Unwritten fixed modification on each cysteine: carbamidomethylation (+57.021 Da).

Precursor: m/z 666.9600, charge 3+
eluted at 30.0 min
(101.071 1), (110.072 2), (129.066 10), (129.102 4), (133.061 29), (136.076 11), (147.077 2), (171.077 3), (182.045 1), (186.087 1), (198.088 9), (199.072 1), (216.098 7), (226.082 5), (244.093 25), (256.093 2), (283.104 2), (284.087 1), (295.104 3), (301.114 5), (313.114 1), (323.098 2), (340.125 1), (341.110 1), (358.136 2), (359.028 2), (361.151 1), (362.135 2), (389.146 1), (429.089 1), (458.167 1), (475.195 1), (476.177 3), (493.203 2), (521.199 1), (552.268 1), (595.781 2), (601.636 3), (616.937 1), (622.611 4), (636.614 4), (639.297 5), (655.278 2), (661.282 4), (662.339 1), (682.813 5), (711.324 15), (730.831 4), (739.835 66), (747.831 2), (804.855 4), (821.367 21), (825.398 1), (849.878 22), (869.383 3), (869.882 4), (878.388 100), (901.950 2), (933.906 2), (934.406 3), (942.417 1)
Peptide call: N[Deamidated]QGGYGGSSSSSSYGSGRRF 0.75; else NQ[Deamidated]GGYGGSSSSSSYGSGRRF 0.15
These differ only in where the modification sits.
Observed mass: 1997.858 Da
Peak identities for the first candidate:
(101.071 1) imm. Q, (110.072 2) n/a, (129.066 10) n/a, (129.102 4) n/a, (133.061 29) n/a, (136.076 11) imm. Y, (147.077 2) n/a, (171.077 3) n/a, (182.045 1) n/a, (186.087 1) int. QG, (198.088 9) n/a, (199.072 1) n/a, (216.098 7) a2, (226.082 5) b2-H2O, (244.093 25) b2, (256.093 2) n/a, (283.104 2) b3-H2O, (284.087 1) b3-NH3, (295.104 3) n/a, (301.114 5) b3, (313.114 1) n/a, (323.098 2) n/a, (340.125 1) b4-H2O, (341.110 1) b4-NH3, (358.136 2) b4, (359.028 2) n/a, (361.151 1) n/a, (362.135 2) n/a, (389.146 1) n/a, (429.089 1) n/a, (458.167 1) n/a, (475.195 1) n/a, (476.177 3) n/a, (493.203 2) a5, (521.199 1) b5, (552.268 1) y10^2, (595.781 2) y11^2, (601.636 3) n/a, (616.937 1) n/a, (622.611 4) n/a, (636.614 4) n/a, (639.297 5) y12^2, (655.278 2) n/a, (661.282 4) prec-NH3^3, (662.339 1) y6-NH3, (682.813 5) y13^2, (711.324 15) y14^2, (730.831 4) y15-H2O^2, (739.835 66) y15^2, (747.831 2) n/a, (804.855 4) n/a, (821.367 21) y16^2, (825.398 1) y7-NH3, (849.878 22) y17^2, (869.383 3) y18-H2O^2, (869.882 4) y18-NH3^2, (878.388 100) y18^2, (901.950 2) n/a, (933.906 2) y19-NH3^2, (934.406 3) y19-NH3^2 iso1, (942.417 1) y19^2

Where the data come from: The sample was obtained from Homo sapiens. Experimental condition: strain: K562; material: nuclear fraction; extract: total protein; method: nanoLC-MS/MS Q Exactive Plus, data-dependent. The data were collected using HCD fragmentation.